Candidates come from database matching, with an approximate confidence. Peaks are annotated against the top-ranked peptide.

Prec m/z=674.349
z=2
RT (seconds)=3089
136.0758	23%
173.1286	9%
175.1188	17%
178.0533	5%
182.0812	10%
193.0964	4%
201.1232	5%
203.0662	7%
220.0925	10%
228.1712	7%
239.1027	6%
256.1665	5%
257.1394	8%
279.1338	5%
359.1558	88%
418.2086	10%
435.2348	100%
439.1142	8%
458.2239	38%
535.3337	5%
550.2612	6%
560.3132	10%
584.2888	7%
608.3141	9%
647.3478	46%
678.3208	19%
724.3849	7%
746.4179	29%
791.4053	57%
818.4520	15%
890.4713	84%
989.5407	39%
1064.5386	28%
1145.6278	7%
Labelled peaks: 175.1188 y1 +R; 435.2348 y3 +PY; 550.2612 y4 +D; 678.3208 y5 +Q; 791.4053 y6 +I; 890.4713 y7 +V; 989.5407 y8 +V; 1145.6278 y9 +K(+27.99); 203.0662 b2 +SD; 359.1558 b3 +K(+27.99); 458.2239 b4 +V; 418.2086 y3-NH3; 228.1712 internal K(+27.99)V-CO; 256.1665 internal K(+27.99)V; 136.0758 Imm-Y
Possible identities:
1) SDK(+27.99)VVIQDPYR, high
Mods: formylation on K3 | Chemical formula: C59H94N16O20 | Bond coverage: 8 of 10 | Protein's organism: Mus musculus | Observed mass: 1346.683 Da | Residues the ladder does not order: S1-D2, P9-Y10

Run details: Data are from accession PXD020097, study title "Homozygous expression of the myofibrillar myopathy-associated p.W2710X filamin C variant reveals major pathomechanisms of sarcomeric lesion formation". Material from Mus musculus was analysed. Conditions of this sample: material: soleus muscle fiber sarcoplasm, laser-microdissected; extract: tryptic digest. The digest was prepared with trypsin. Data acquired on Q Exactive.